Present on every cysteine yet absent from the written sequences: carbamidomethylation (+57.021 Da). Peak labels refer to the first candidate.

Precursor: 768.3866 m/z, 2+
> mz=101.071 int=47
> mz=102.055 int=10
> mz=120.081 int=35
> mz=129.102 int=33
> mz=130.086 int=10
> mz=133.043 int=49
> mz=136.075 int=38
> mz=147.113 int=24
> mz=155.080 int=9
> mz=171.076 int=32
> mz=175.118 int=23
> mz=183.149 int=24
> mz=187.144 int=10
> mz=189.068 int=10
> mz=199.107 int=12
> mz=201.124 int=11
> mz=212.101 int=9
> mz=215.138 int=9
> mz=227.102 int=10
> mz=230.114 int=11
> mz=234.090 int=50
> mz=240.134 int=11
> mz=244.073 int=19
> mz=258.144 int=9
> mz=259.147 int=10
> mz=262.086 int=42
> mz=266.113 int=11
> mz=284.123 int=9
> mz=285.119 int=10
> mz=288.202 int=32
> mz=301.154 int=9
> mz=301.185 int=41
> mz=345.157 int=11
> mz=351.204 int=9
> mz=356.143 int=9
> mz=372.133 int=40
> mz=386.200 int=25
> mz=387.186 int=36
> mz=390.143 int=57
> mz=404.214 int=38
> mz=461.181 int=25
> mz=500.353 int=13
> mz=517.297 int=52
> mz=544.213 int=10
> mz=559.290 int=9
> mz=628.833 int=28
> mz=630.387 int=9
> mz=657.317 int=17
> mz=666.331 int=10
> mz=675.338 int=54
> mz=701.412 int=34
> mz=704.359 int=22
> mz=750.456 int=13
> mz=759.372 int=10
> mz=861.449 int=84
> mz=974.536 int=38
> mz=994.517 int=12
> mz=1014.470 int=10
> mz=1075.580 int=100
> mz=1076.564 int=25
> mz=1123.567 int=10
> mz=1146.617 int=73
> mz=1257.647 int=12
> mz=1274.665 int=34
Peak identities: 147.113 y1 +K, 404.214 y3 +QE, 517.297 y4 +I, 630.387 y5 +L, 701.412 y6 +A, 861.449 y7 +C, 974.536 y8 +L, 1075.580 y9 +T, 1146.617 y10 +A, 1274.665 y11 +Q, 262.086 b2 +CT, 390.143 b3 +Q, 461.181 b4 +A, 129.102 y1-H2O, 130.086 y1-NH3, 258.144 y2-H2O, 386.200 y3-H2O, 387.186 y3-NH3, 1257.647 y11-NH3, 628.833 y11-H2O(2+), 244.073 b2-H2O, 372.133 b3-H2O, 544.213 b5-H2O, 133.043 a1, 234.090 a2, 759.372 precursor-H2O(2+), 187.144 int(TL-CO), 212.101 int(TQ-H2O), 215.138 int(TL), 230.114 int(TQ), 345.157 int(LCA), 101.071 imm(Q), 102.055 imm(E)
Leading candidate: CTQATLCALIQEK
ID confidence: 0.90
Calculated monoisotopic mass: 1534.7483 Da | Mass error: +6.7 ppm | Matched intensity: 66% | Backbone bonds with an ion: 10 of 12 | Source protein: Protein mono-ADP-ribosyltransferase PARP4 (PARP4, Q9UKK3) | Protein positions: 1093-1105 | Taxon: Homo sapiens

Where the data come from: The material is from Homo sapiens. Recorded for this sample: fraction: 07. Precursor fragmentation: HCD.